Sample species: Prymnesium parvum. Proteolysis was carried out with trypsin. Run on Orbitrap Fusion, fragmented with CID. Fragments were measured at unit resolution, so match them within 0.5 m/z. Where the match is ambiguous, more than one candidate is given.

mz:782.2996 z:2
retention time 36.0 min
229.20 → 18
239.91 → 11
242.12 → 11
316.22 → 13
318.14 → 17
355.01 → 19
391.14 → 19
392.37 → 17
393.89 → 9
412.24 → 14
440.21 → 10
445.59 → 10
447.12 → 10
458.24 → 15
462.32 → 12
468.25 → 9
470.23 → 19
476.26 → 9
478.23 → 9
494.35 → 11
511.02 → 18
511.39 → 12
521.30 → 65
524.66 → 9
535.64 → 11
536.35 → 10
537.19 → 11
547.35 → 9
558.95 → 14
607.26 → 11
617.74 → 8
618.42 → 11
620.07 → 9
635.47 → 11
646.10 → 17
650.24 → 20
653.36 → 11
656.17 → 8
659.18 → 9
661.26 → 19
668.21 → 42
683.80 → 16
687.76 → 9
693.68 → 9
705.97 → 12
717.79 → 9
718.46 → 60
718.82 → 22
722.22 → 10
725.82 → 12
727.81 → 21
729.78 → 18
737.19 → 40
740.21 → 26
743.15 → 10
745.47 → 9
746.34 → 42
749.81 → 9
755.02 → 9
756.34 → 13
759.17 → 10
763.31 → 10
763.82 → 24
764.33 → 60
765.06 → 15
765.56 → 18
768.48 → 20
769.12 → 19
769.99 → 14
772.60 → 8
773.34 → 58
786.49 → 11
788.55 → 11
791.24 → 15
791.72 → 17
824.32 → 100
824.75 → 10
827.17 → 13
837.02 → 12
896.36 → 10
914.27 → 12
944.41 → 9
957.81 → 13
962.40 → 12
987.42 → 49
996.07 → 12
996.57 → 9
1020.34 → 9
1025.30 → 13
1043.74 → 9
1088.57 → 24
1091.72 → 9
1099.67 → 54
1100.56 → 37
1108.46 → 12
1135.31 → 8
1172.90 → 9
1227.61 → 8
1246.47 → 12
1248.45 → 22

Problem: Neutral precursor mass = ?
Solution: Evaluating 2 × (m/z − 1.00728) gives 1562.585 Da.

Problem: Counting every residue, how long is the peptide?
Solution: It contains 13 residues.

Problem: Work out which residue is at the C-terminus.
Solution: R, that is, arginine.

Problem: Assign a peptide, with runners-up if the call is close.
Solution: IDSC(cam)TYSSEEGC(cam)R
Conf.: 0.99

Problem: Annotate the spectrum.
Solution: {"521.30": "y_4", "650.24": "y_5 +E", "737.19": "y_6 +S", "824.32": "y_7 +S", "987.42": "y_8 +Y", "494.35": "y_8++", "1088.57": "y_9 +T", "1248.45": "y_10 +C(cam)", "668.21": "y_11++ +S", "229.20": "b_2 +ID", "316.22": "b_3 +S", "476.26": "b_4 +C(cam)", "740.21": "b_6 +TY", "827.17": "b_7 +S", "914.27": "b_8 +S", "318.14": "y_2-NH3", "458.24": "b_4-H2O", "722.22": "b_6-H2O", "896.36": "b_8-H2O", "1025.30": "b_9-H2O", "773.34": "parent-H2O++"}

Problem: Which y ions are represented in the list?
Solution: y4, y5, y6, y7, y8, y9, y10 and y11.

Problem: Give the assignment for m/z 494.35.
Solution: You are looking at y_8++ at m/z 494.35, which corresponds to the last 8 residues (YSSEEGCR), charge 2+.

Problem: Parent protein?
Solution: EGF-like domain-containing protein (AB1Y20_000135, A0AB34K4H1), residues 2467 to 2479.